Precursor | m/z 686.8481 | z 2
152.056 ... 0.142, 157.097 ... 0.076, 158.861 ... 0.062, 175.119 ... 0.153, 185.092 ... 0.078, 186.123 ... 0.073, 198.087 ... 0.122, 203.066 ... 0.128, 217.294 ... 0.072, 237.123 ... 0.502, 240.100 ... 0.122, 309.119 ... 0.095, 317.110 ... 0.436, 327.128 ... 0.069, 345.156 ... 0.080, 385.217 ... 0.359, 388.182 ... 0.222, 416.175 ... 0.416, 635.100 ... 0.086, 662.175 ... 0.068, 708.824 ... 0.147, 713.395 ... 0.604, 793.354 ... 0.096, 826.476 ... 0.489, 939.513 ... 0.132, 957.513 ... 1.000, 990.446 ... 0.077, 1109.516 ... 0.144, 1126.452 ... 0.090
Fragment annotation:
157.097,int(GV)
203.066,b2
317.110,b3
345.156,int(NVM)
385.217,y3
388.182,a4
416.175,b4
713.395,y7
826.476,y8
939.513,y9-H2O
957.513,y9
Ranked matches:
#1 SDNVMIATGVHTK	99%
PTMs: none | Precursor mass error: -0.0 ppm | Explained intensity: 64% | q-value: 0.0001 | From protein: Acyl-coenzyme A thioesterase 13 (C25H3.3, Q18187) | Taxon: Caenorhabditis elegans | Observed mass: 1371.682 Da

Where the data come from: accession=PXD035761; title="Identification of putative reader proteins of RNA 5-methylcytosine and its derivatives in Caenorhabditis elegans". Sample from Caenorhabditis elegans. The sample: material: whole worm lysate, RNA bait pulldown; time: gravid adult; medium: NGM plates with E. coli HB101. The peptides result from digestion with trypsin. Instrument for these spectra: Q Exactive. Fragments with a clear isotope pattern were recalculated as singly charged ions.